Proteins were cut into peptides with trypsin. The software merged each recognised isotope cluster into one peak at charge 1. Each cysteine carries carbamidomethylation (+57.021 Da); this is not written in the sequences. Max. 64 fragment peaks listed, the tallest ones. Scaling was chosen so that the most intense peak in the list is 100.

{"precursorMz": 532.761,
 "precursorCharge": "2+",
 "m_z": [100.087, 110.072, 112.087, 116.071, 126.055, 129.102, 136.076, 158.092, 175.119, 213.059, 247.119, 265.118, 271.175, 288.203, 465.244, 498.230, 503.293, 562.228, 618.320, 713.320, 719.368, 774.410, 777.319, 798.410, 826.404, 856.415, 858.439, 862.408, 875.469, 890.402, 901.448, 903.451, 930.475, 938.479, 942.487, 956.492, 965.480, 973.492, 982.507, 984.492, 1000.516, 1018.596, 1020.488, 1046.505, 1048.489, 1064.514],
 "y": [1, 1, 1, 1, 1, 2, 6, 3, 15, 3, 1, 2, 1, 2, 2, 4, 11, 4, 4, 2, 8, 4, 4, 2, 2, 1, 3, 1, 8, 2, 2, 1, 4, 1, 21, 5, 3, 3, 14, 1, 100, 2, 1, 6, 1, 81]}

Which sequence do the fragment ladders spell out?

The precursor ion at m/z 532.761 carries charge 2+, so its neutral mass is 1063.507 Da.

Stepping through the y ions from the C-terminus, beginning from water plus a proton (19.018):
y1 175.119: +156.101 = R
y2 288.203: +113.084 = L/I
y4 503.293: +215.090 = a gap that may be N + T, or Q + S (this step gives no order)
y5 618.320: +115.027 = D
y6 719.368: +101.048 = T
y7 875.469: +156.101 = R
MH+ minus the last y ion: 189.05 = M(+15.99) with the terminal +42.01

b ladder from the N-terminus, baseline proton = 1.007:
b? 562.228: +561.221 = an unassigned stretch
b? 777.319: +215.091 = a gap that may be N + T, or Q + S (this step gives no order)
b? 890.402: +113.083 = L/I
Step from the last b ion to MH+ less water: 156.10 = R

From these steps alone: [+42.0106]-M[+15.9949]RTD<215.091>LR. Read L as L or I.

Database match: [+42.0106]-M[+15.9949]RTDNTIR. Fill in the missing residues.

NT weighs 215.091, for the gap of 215.091.
Total: 1063.508 Da calculated, 1063.507 Da from the precursor.

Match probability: 90%
Peak assignments:
1064.514 → parent
175.119 → y1
503.293 → y4
719.368 → y6
875.469 → y7
498.230 → b4-CH4SO
777.319 → b6
618.320 → y5
562.228 → b4
858.439 → y7-NH3
158.092 → y1-NH3
826.404 → b7-CH4SO
713.320 → b6-CH4SO
288.203 → y2
890.402 → b7
271.175 → y2-NH3
112.087 → imm R-NH3
862.408 → a7